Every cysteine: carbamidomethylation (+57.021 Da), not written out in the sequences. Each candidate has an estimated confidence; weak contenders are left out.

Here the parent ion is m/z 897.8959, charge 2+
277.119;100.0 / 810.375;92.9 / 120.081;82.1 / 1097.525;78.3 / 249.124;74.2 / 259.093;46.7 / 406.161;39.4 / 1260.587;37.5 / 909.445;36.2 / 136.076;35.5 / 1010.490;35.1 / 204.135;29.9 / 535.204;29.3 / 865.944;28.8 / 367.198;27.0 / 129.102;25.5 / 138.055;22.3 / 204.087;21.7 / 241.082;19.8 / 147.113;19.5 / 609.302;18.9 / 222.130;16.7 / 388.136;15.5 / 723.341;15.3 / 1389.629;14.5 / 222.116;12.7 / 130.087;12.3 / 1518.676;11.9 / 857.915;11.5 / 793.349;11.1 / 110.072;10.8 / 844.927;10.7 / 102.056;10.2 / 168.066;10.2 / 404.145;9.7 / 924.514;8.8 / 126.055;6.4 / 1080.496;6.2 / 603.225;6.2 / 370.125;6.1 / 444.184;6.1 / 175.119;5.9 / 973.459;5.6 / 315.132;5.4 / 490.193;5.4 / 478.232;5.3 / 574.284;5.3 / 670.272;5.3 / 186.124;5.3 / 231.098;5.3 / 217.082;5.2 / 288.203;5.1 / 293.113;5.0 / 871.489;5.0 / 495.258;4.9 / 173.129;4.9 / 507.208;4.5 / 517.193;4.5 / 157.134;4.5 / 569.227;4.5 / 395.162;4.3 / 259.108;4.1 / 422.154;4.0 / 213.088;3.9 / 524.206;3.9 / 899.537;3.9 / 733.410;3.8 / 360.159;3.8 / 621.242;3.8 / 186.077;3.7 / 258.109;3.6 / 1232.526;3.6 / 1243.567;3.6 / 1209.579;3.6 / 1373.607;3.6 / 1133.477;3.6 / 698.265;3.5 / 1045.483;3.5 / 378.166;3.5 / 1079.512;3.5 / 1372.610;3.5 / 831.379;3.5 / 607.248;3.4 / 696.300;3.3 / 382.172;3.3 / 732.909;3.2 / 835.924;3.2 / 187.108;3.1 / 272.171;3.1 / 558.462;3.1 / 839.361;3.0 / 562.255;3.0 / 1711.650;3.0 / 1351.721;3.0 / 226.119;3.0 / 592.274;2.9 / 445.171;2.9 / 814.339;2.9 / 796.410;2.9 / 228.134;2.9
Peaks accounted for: 102.056 = Imm-E | 120.081 = Imm-F | 129.102 = y1-H2O | 130.087 = y1-NH3 | 136.076 = Imm-Y | 147.113 = y1 | 186.124 = y2-H2O | 187.108 = y2-NH3 | 204.135 = y2 | 231.098 = internal EE-CO | 241.082 = internal EE-H2O | 249.124 = a2 | 259.093 = internal EE | 259.108 = b2-H2O | 277.119 = b2 | 293.113 = internal EY | 367.198 = y3 | 370.125 = internal EEE-H2O | 378.166 = a3 | 388.136 = internal EEE | 404.145 = internal EEY-H2O | 406.161 = b3 | 422.154 = internal EEY | 444.184 = internal SNNQ | 478.232 = y4-NH3 | 495.258 = y4 | 507.208 = a4 | 517.193 = b4-H2O | 535.204 = b4 | 592.274 = y5-NH3 | 609.302 = y5 | 670.272 = a5 | 698.265 = b5 | 723.341 = y6 | 793.349 = y7-NH3 | 810.375 = y7 | 909.445 = y8 | 1010.490 = y9 | 1079.512 = y10-H2O | 1080.496 = y10-NH3 | 1097.525 = y10 | 1243.567 = y11-NH3 | 1260.587 = y11 | 1372.610 = y12-NH3 | 1373.607 = y12-NH3 iso1 | 1389.629 = y12 | 1518.676 = y13
Putative peptide: FEEEYSTVSNNQYGK - 99%
Elemental formula: C78H111N19O30
Backbone bonds with an ion: 13 of 14
From protein: Ubiquitin carboxyl-terminal hydrolase 40 (USP40, Q9NVE5)
Organism: Homo sapiens
Neutral mass: 1793.777 Da

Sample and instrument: Sample organism: Homo sapiens. Fragmented by HCD.